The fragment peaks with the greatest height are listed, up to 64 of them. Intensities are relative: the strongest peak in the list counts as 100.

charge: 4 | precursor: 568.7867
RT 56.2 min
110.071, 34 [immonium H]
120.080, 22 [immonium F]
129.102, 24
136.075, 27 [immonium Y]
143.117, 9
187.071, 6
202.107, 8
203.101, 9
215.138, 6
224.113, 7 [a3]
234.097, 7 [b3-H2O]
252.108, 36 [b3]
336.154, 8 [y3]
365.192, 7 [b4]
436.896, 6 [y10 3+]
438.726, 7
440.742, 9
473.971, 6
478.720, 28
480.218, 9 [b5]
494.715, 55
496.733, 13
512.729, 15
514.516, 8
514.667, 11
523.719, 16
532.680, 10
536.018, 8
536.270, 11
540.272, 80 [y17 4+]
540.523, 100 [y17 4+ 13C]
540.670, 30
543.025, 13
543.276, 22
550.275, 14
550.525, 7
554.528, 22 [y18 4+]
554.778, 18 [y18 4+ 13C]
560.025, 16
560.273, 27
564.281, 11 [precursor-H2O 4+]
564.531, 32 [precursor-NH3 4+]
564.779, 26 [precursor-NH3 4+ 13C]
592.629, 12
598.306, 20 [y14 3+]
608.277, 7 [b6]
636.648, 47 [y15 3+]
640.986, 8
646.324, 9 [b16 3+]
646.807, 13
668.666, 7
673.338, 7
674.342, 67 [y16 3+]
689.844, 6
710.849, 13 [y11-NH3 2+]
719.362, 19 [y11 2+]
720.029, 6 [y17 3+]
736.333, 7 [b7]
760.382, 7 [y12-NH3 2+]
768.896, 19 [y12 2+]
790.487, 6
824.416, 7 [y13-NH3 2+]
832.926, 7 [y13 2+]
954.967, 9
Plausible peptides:
1. GGHLDQQVEEFRRRVEPYG - 99%
Modified residues: none | Precursor mass error: +1.4 ppm | Measured neutral mass: 2271.118 Da | Order not shown by the fragments: E10-E16, P17-G19

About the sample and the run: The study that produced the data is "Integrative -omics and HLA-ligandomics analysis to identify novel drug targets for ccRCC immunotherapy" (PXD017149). This sample is of Homo sapiens origin. Recorded for this sample: material: tumor tissue; clinical group: clear cell renal cell carcinoma; extract: HLA class II peptides (Tü39 and L243 immunoprecipitation). Digestion enzyme: none used. Setup: LTQ Orbitrap, HCD.